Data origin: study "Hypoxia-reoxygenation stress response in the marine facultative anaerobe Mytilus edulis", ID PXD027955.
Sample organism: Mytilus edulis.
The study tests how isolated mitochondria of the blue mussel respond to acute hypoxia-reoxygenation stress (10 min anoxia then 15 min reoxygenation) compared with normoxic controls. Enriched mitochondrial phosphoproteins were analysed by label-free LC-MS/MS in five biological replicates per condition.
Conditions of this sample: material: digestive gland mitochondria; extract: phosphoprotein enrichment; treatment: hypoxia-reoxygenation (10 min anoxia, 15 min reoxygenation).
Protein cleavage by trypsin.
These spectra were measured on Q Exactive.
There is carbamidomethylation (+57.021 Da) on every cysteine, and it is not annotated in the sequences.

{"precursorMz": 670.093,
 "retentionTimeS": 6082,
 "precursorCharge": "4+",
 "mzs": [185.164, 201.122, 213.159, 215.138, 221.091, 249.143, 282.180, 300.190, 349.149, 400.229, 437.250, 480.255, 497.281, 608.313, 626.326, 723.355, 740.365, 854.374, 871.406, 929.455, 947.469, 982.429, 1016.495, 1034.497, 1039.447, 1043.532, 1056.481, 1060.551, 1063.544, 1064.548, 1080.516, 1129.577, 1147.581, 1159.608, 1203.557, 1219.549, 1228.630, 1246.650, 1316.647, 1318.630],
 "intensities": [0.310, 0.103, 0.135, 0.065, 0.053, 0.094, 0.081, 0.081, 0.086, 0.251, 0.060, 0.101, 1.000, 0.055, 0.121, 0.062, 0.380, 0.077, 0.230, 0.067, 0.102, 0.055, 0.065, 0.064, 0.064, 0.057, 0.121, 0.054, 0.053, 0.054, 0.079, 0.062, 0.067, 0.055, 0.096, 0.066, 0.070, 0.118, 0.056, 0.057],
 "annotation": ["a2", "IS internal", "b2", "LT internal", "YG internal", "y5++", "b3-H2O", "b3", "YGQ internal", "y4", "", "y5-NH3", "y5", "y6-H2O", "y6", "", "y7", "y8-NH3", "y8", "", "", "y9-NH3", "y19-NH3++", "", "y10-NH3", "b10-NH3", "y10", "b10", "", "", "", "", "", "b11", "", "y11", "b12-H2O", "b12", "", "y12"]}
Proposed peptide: VISLTDDTSKVSLVYGQMNEPPGAR
Certainty: 0.99
Calculated monoisotopic mass: 2676.3429 Da
Backbone bonds with an ion: 13 of 24
Observed mass: 2676.343 Da